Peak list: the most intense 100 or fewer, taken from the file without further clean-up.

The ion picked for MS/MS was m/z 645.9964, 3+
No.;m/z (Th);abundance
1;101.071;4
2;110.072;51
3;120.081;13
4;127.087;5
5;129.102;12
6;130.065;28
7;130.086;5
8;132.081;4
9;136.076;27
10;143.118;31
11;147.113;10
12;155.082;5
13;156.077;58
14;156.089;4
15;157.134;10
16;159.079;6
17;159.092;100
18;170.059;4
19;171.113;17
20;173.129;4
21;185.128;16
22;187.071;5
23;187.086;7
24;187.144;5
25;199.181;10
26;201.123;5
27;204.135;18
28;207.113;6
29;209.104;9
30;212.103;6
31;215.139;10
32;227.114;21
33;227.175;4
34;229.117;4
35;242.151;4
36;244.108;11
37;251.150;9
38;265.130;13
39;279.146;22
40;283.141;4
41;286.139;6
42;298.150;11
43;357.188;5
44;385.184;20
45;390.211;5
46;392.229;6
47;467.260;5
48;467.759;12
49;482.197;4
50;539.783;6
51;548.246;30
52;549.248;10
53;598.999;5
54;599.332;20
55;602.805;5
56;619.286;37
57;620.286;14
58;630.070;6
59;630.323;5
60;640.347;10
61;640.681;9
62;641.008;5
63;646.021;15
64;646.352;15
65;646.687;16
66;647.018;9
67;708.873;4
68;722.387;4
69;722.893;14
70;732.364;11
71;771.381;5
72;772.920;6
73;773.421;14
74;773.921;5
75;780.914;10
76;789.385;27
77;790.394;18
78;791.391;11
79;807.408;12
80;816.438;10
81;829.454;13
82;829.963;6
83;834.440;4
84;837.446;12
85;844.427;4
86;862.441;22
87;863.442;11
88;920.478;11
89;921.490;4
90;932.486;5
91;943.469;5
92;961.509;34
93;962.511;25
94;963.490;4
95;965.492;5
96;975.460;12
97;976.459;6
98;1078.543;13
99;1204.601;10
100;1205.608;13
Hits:
1. GPLLGHTDAVWGLAYSAAH	high, 99%
Modifications: none
Elemental formula: C89H130N24O25
Theoretical neutral mass: 1934.9639 Da
Precursor error: +1.8 ppm
Intensity explained: 59%
Protein match: Striatin (STRN, O43815)
Location: 563-581
Labelled peaks:
m/z 110.072: imm H
m/z 127.087: a2+
m/z 136.076: imm Y
m/z 143.118: internal-LG-CO
m/z 155.082: b2+
m/z 156.077: y1+
m/z 157.134: internal-LA-CO
m/z 159.092: imm W
m/z 171.113: internal-LG
m/z 185.128: internal-LA
m/z 187.071: internal-DA
m/z 199.181: internal-LL-CO
m/z 209.104: y2-H2O+
m/z 227.114: y2+
m/z 227.175: internal-LL
m/z 242.151: internal-GLA
m/z 244.108: internal-WG
m/z 286.139: internal-DAV
m/z 298.150: y3+
m/z 357.188: internal-AVW
m/z 385.184: y4+
m/z 548.246: y5+
m/z 549.248: y5+ isotope
m/z 602.805: b12++
m/z 619.286: y6+
m/z 620.286: y6+ isotope
m/z 732.364: y7+
m/z 771.381: y8-H2O+
m/z 789.385: y8+
m/z 790.394: y8+ isotope
m/z 791.391: y8+ 2nd isotope
m/z 834.440: a9+
m/z 844.427: b9-H2O+
m/z 862.441: b9+
m/z 863.442: b9+ isotope
m/z 961.509: b10+
m/z 962.511: b10+ isotope
m/z 975.460: y9+
m/z 976.459: y9+ isotope
m/z 1204.601: b12+
m/z 1205.608: b12+ isotope

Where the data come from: The origin of the sample is Homo sapiens. Experimental condition: material: formalin-fixed paraffin-embedded tumor tissue; clinical group: diffuse large B-cell lymphoma; mixed: patient tumor and super-SILAC cell line standard; extract: tryptic peptides, strong anion exchange fractionation. Fragmentation was done with HCD.